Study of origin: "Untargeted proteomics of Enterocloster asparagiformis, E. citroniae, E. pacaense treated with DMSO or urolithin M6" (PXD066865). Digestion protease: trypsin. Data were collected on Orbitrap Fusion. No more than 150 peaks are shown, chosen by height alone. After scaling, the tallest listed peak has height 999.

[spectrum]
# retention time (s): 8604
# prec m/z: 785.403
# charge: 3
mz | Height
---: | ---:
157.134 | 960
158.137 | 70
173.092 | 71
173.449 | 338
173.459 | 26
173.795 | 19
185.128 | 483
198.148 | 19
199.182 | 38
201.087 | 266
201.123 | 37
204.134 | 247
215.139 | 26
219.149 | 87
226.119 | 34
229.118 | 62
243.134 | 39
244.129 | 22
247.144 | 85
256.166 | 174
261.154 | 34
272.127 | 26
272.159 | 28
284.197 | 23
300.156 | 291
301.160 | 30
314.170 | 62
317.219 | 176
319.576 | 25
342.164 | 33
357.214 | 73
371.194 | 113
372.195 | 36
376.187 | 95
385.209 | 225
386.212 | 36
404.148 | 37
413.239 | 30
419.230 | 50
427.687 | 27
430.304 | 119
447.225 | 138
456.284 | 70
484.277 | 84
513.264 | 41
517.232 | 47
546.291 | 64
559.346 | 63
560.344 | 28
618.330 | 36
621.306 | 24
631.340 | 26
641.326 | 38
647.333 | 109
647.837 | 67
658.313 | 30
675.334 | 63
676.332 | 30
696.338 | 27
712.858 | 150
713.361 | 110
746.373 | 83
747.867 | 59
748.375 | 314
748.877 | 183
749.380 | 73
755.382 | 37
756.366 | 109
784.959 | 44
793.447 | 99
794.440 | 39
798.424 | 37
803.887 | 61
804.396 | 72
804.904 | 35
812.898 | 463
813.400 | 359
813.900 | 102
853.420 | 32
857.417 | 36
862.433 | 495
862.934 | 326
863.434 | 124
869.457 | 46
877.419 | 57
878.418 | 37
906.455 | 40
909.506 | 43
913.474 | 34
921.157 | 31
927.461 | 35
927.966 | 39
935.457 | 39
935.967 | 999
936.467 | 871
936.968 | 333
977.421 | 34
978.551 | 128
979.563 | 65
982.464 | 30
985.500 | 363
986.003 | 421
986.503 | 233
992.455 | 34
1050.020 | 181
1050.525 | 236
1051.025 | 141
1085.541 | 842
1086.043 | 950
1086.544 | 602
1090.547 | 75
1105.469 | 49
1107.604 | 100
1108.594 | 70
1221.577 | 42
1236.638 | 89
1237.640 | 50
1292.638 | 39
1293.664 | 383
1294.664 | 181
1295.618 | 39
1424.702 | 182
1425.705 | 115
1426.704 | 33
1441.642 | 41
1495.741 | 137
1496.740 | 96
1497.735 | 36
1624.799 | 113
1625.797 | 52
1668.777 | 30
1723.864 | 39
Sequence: AIAEVFVEAMGEEGKYAELLGK - secure
Calculated monoisotopic mass: 2353.1875 Da
Share of listed intensity explained: 86%
Bond coverage: 17 of 21
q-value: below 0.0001
Species: Enterocloster hominis
Residues the ladder does not order: A1-I2, G14-K15, Y16-A17, G21-K22
Ion assignments: 157.13 a2, 158.14 a2 M+1, 173.09 internal AE-CO, 185.13 b2, 201.09 internal AE, 201.12 internal EV-CO, 204.13 y2, 215.14 internal EL-CO, 219.15 internal VF-CO, 229.12 internal EV, 243.13 internal EL, 247.14 internal VF, 256.17 b3, 284.20 internal LLG, 300.16 internal AEV, 301.16 internal AEV M+1, 314.17 internal IAE, 317.22 y3, 357.21 a4, 376.19 internal EVF, 385.21 b4, 386.21 b4 M+1, 413.24 internal IAEV, 430.30 y4, 447.23 internal AEVF, 456.28 a5, 484.28 b5, 559.35 y5, 560.34 y5 M+1, 631.34 b6, 647.33 y12 2+, 647.84 y12 2+ M+1, 712.86 y13 2+, 713.36 y13 2+ M+1, 748.38 y14 2+, 748.88 y14 2+ M+1, 749.38 y14 2+ M+2, 793.45 y7, 803.89 y15-H2O 2+, 804.40 y15-H2O 2+ M+1, 804.90 y15-H2O 2+ M+2, 812.90 y15 2+, 813.40 y15 2+ M+1, 813.90 y15 2+ M+2, 853.42 y16-H2O 2+, 862.43 y16 2+, 862.93 y16 2+ M+1, 863.43 y16 2+ M+2, 927.46 y17-NH3 2+, 927.97 y17-NH3 2+ M+1, 935.97 y17 2+, 936.47 y17 2+ M+1, 936.97 y17 2+ M+2, 978.55 y9, 979.56 y9 M+1, 985.50 y18 2+, 986.00 y18 2+ M+1, 986.50 y18 2+ M+2, 1050.02 y19 2+, 1050.53 y19 2+ M+1, 1051.03 y19 2+ M+2, 1085.54 y20 2+, 1086.04 y20 2+ M+1, 1086.54 y20 2+ M+2, 1107.60 y10, 1236.64 y11, 1237.64 y11 M+1, 1293.66 y12, 1294.66 y12 M+1, 1424.70 y13, 1425.71 y13 M+1, 1426.70 y13 M+2, 1495.74 y14, 1496.74 y14 M+1, 1497.74 y14 M+2, 1624.80 y15, 1625.80 y15 M+1, 1723.86 y16